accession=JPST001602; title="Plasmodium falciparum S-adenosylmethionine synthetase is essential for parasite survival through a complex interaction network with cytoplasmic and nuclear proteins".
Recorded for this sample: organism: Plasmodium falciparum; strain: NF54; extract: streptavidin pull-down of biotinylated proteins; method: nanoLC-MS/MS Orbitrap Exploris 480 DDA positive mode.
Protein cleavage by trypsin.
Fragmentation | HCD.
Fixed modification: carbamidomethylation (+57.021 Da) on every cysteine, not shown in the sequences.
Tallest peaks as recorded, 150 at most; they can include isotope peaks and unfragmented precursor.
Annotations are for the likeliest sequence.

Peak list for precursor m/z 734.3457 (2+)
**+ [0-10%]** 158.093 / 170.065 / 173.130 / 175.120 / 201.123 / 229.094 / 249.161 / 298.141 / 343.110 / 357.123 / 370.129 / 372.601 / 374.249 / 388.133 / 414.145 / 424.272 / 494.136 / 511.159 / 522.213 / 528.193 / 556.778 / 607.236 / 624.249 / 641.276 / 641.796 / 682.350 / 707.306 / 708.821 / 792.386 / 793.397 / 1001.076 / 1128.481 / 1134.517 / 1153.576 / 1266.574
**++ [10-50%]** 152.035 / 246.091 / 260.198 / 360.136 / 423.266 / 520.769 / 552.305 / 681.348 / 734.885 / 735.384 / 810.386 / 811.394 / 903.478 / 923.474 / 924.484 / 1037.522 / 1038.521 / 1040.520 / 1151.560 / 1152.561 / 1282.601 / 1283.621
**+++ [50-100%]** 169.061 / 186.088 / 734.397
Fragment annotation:
- 158.09: a2
- 169.06: b2-NH3
- 170.07: b2-NH3 13C
- 186.09: b2
- 229.09: NN internal
- 246.09: MN internal
- 260.20: y2
- 360.14: MNN internal
- 370.13: EEE-H2O internal
- 388.13: EEE internal
- 414.15: b4-NH3
- 423.27: y3
- 424.27: y3 13C
- 528.19: b5-NH3
- 552.31: y4
- 641.28: b6-NH3
- 681.35: y5
- 682.35: y5 13C
- 792.39: y6-H2O
- 810.39: y6
- 811.39: y6 13C
- 923.47: y7
- 924.48: y7 13C
- 1037.52: y8
- 1038.52: y8 13C
- 1151.56: y9
- 1152.56: y9 13C
- 1282.60: y10
Candidate peptides: {"GQMNNLEEEYLK": "99%"}
Modified residues: none
Matched intensity: 64%
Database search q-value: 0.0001
Neutral mass: 1466.677 Da
Residues whose order the peaks leave open: G1-Q2, L11-K12